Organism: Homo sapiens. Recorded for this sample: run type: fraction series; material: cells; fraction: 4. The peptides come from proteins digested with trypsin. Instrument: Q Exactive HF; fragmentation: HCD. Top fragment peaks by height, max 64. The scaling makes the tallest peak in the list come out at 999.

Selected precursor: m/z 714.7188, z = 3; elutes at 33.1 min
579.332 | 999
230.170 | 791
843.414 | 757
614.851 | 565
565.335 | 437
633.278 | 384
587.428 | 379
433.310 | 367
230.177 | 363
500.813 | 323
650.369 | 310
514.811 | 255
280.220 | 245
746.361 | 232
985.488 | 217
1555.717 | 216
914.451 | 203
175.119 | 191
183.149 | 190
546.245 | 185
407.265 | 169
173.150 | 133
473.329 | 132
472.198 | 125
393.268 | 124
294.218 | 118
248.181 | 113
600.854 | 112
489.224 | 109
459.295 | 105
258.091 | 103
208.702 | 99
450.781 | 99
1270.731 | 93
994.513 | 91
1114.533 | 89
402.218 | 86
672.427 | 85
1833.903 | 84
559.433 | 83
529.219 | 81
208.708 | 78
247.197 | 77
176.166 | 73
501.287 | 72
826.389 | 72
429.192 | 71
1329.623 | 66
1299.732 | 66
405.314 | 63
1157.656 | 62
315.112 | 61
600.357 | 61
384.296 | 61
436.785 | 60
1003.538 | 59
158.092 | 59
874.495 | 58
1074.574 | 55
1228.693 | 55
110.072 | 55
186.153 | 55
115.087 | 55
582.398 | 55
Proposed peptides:
1) (tmt)-K(tmt)PESQEAAPLSGPC(cam)GR	99%
Mods: a TMT 6/10/11-plex tag on the N-terminus, a TMT 6/10/11-plex tag on K1 and carbamidomethylation on C14
Molecular formula: C85[13C]8H154N24[15N]2O29S
Calculated mass: 2141.1305 Da
Bonds covered: 12 of 15
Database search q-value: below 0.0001
Protein: Testisin (PRSS21, Q9Y6M0)
Position in protein: 20-35
Protein's organism: Homo sapiens
Residues whose order the peaks leave open: P2-E3, P13-G15
Peak assignments:
y(1)-17	158.092
y(1)	175.119
tag ion	230.170
int PC(cam)	258.091
b(1)(2+)	294.218
int GPC(cam)	315.112
b(3)(2+)	407.265
b(4)(2+)	450.781
y(4)-17	472.198
y(4)	489.224
b(5)(2+)	514.811
y(5)-17	529.219
y(5)	546.245
a(1)	559.433
b(6)(2+)	579.332
b(1)	587.428
b(7)(2+)	614.851
y(6)	633.278
b(8)(2+)	650.369
y(7)	746.361
y(8)-17	826.389
y(8)	843.414
y(9)	914.451
y(10)	985.488
y(11)	1114.533
b(6)	1157.656
b(7)	1228.693
b(8)	1299.732
y(13)	1329.623
y(15)	1555.717